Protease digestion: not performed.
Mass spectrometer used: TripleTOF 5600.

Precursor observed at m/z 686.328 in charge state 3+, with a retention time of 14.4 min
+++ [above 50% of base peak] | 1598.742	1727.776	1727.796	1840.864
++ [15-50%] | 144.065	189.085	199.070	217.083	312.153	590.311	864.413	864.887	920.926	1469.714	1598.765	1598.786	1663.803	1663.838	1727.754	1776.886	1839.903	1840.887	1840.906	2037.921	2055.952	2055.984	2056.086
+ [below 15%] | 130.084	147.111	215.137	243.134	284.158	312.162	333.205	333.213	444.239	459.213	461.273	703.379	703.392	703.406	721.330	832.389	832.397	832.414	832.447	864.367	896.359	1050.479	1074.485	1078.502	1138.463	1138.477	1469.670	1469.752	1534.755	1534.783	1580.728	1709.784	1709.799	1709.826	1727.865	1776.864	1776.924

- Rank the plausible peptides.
  DTLEENRGYM[Oxidation]EIEQSVK [firm, 99%]

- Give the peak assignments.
  147.111 is y1 | 333.213 is y3 | 461.273 is y4 | 590.311 is y5 | 703.392 is y6 | 832.447 is y7 | 1469.714 is y12 | 1598.742 is y13 | 1727.796 is y14 | 864.413 is y14++ | 1840.864 is y15 | 920.926 is y15++ | 217.083 is b2 | 459.213 is b4 | 1078.502 is b9 | 130.084 is y1-NH3 | 444.239 is y4-NH3 | 1534.755 is y13-CH4SO | 1580.728 is y13-H2O | 1663.803 is y14-CH4SO | 1709.784 is y14-H2O | 832.397 is y14-CH4SO++ | 1776.886 is y15-CH4SO | 199.070 is b2-H2O | 312.153 is b3-H2O | 189.085 is a2 | 1050.479 is a9 | 215.137 is internal TL | 243.134 is internal LE

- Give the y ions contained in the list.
  y1, y3, y4, y5, y6, y7, y12, y13, y14 and y15.